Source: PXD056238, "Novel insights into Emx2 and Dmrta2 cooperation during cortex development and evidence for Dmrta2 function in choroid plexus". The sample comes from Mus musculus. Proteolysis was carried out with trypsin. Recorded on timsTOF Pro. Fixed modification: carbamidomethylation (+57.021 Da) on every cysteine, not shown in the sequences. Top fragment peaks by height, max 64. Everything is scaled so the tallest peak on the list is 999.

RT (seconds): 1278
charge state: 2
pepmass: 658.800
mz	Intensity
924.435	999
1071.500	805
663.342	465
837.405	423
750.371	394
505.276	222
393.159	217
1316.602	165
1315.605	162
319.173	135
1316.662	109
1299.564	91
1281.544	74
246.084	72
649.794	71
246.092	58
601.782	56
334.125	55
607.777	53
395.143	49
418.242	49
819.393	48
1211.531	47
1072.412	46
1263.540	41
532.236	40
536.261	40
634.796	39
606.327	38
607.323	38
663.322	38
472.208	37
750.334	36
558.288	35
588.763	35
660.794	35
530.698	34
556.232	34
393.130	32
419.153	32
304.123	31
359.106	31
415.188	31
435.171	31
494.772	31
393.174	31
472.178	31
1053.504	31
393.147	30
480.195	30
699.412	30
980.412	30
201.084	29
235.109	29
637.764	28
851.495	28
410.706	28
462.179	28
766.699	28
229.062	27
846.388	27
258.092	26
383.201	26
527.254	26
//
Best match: NMFSSSGTSVSGR - 99%
Elemental formula: C52H85N17O21S
Intensity explained: 71%
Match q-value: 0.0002
Protein match: Nuclear pore complex protein Nup153 (Nup153, E9Q3G8)
Position in protein: 1440-1452
Order not shown by the fragments: S11-R13
Fragment assignments:
m/z 319.17: y3
m/z 418.24: y4
m/z 505.28: y5
m/z 606.33: y6
m/z 663.34: y7
m/z 750.37: y8
m/z 837.41: y9
m/z 924.44: y10
m/z 1071.50: y11
m/z 536.26: y11++
m/z 601.78: y12++
m/z 246.09: b2
m/z 393.16: b3
m/z 480.20: b4
m/z 819.39: y9-H2O
m/z 1053.50: y11-H2O
m/z 527.25: y11-H2O++
m/z 229.06: b2-NH3
m/z 462.18: b4-H2O
m/z 980.41: b10-H2O
m/z 649.79: p-H2O++
m/z 1316.60: p
m/z 235.11: int. FS